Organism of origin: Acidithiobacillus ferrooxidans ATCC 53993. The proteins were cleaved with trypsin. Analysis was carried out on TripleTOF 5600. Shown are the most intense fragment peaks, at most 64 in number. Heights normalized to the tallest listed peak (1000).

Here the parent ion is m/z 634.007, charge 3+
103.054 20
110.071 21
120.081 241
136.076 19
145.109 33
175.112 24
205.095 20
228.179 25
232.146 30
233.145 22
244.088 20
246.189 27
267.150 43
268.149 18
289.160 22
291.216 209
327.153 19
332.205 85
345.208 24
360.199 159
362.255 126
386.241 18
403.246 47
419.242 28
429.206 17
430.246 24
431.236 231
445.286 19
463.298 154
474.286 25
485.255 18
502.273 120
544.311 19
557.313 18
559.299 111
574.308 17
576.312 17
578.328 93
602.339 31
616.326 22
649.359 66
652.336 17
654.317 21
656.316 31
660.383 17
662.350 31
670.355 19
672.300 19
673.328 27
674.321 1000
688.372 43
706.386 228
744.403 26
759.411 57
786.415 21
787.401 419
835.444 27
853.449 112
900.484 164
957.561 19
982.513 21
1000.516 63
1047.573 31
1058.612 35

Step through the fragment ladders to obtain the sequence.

The precursor m/z of 634.007 at charge 3+ translates to a neutral mass of 1898.999 Da.

The y ions, taken from the C-terminus, build up from water plus a proton (19.018):
y1 291.216: +272.198 = K(+144.10)
y2 362.255: +71.039 = A
y3 463.298: +101.043 = T
y4 578.328: +115.030 = D
y5 649.359: +71.031 = A
y6 706.386: +57.027 = G
y7 853.449: +147.063 = F
y8 1000.516: +147.067 = F
The gap from the last y ion to the whole peptide (MH+) is 899.49, which corresponds to an open gap

The b series goes from the N-terminus, and its starting value is a proton (1.007):
b1 232.146: +231.139 = S with the terminal +144.10
b2 289.160: +57.014 = G
b3 360.199: +71.039 = A
b4 431.236: +71.037 = A
b5 502.273: +71.037 = A
b6 559.299: +57.026 = G
b7 674.321: +115.022 = D
b8 787.401: +113.080 = L/I
b9 900.484: +113.083 = L/I

Sequence matched: (+144.10)-SGAAAGDILFFGADTAK(+144.10) (theoretical mass 1898.998 Da). The ladders do not distinguish L from I.

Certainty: 99%
Annotation: 120.081 (immonium F) | 145.109 (tag ion) | 205.095 (int(FG)) | 232.146 (b1) | 289.160 (b2) | 291.216 (y1) | 332.205 (a3) | 360.199 (b3) | 362.255 (y2) | 431.236 (b4) | 445.286 (y3-H2O) | 463.298 (y3) | 502.273 (b5) | 557.313 (y9^2) | 559.299 (b6) | 578.328 (y4) | 649.359 (y5) | 656.316 (b7-H2O) | 662.350 (y11-H2O^2) | 674.321 (b7) | 688.372 (y6-H2O) | 706.386 (y6) | 759.411 (a8) | 787.401 (b8) | 835.444 (y7-H2O) | 853.449 (y7) | 900.484 (b9) | 982.513 (y8-H2O) | 1000.516 (y8) | 1047.573 (b10)